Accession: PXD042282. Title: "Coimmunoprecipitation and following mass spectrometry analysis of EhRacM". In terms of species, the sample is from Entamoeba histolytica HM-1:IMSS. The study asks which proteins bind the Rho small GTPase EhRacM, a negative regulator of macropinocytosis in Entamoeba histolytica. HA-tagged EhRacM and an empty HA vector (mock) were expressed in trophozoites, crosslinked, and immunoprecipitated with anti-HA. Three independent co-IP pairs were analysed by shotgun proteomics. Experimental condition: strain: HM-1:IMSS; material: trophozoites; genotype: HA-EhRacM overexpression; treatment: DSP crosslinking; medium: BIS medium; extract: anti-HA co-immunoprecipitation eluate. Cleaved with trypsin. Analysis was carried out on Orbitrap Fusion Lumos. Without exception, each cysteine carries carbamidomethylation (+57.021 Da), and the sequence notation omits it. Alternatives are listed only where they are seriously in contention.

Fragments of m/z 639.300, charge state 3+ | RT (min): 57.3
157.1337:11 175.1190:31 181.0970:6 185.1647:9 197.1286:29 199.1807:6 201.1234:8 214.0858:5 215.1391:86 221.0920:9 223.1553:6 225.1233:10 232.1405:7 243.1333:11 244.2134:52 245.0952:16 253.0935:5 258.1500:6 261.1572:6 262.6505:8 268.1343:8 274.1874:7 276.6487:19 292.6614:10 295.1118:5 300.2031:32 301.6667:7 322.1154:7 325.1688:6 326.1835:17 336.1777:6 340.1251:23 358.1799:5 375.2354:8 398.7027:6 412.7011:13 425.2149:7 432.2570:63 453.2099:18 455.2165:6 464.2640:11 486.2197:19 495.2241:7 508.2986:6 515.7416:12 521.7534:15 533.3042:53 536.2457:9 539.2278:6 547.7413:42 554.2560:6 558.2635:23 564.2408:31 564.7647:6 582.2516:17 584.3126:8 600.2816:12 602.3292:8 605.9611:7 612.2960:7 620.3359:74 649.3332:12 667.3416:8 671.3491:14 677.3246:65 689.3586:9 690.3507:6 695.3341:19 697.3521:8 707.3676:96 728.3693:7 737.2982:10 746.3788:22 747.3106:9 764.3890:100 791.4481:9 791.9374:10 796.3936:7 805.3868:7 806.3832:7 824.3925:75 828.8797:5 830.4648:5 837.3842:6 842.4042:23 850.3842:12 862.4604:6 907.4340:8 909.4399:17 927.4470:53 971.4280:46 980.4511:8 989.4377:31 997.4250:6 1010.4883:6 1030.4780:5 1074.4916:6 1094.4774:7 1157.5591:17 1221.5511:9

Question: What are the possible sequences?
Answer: ELSDHIFM(+15.99)YGSSTGTVR, probability 99%

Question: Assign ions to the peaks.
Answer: 175.1190 = y1 | 201.1234 = internal-LS | 215.1391 = a2 | 221.0920 = internal-YG | 225.1233 = b2-H2O | 243.1333 = b2 | 253.0935 = internal-DH | 258.1500 = y5-H2O^2 | 261.1572 = internal-IF | 274.1874 = y2 | 295.1118 = internal-FM(+15.99) | 301.6667 = y6-H2O^2 | 322.1154 = internal-SDH-H2O | 340.1251 = internal-SDH | 375.2354 = y3 | 412.7011 = b7-H2O^2 | 432.2570 = y4 | 453.2099 = internal-LSDH | 486.2197 = b8-H2O^2 | 495.2241 = b8^2 | 533.3042 = y5 | 554.2560 = a5 | 564.2408 = b5-H2O | 582.2516 = b5 | 602.3292 = y6-H2O | 620.3359 = y6 | 667.3416 = a6 | 677.3246 = b6-H2O | 689.3586 = y7-H2O | 695.3341 = b6 | 707.3676 = y7 | 746.3788 = y8-H2O | 764.3890 = y8 | 805.3868 = y15-CH4SO^2 | 824.3925 = b7-H2O | 837.3842 = y15^2 | 842.4042 = b7 | 909.4399 = y9-H2O | 927.4470 = y9 | 971.4280 = b8-H2O | 989.4377 = b8 | 1010.4883 = y10-CH4SO | 1074.4916 = y10 | 1157.5591 = y11-CH4SO | 1221.5511 = y11